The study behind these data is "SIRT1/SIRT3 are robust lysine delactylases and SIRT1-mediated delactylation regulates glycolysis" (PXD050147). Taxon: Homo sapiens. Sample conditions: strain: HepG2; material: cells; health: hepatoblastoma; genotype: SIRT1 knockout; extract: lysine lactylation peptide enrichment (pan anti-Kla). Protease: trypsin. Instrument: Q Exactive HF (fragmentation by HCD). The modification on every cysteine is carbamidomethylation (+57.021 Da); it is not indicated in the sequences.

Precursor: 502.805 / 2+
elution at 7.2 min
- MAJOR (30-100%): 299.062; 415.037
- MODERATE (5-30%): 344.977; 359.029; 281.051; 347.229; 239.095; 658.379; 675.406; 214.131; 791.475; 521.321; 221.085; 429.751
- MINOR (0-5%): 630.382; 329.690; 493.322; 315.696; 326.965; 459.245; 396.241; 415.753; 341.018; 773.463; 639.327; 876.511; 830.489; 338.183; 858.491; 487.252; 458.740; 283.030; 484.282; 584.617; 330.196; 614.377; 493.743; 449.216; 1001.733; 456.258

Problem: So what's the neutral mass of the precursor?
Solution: (m/z − 1.00728) × 2 = 1003.595 Da.

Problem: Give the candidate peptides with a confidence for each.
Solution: GRPPLHK[+72.0211]K [fairly confident]

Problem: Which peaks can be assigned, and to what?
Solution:
- b2, 214.131
- b6 2+, 329.690
- y2-NH3, 330.196
- y2, 347.229
- y6 2+, 396.241
- b7 2+, 429.751
- y3, 484.282
- a5, 493.322
- b5, 521.321
- a6, 630.382
- b6, 658.379
- y6, 791.475
- b7, 858.491

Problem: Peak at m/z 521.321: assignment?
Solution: That's b5 at m/z 521.321, in other words the first 5 residues (GRPPL), charge 1+.